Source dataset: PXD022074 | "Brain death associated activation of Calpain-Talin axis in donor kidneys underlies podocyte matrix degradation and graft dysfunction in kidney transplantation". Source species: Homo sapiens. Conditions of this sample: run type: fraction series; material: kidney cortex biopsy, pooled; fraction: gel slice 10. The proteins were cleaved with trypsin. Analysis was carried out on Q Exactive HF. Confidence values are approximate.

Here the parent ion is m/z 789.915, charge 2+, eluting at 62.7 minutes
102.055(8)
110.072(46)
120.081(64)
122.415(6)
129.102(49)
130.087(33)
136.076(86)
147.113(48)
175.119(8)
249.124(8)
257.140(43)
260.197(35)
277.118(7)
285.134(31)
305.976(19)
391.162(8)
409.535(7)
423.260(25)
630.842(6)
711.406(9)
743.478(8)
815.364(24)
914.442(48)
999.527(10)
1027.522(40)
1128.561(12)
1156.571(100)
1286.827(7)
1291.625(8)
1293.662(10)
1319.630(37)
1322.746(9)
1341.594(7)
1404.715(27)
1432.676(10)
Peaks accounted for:
1156.571 b_10
136.076 Y immonium
129.102 y_1-H2O
914.442 b_8
147.113 y_1
1027.522 b_9
1319.630 b_11
260.197 y_2
130.087 y_1-NH3
423.260 y_3
815.364 b_7
999.527 a_9
102.055 E immonium
Likeliest peptide: (+42.01)-GMLREDAVLEYLK, 0.70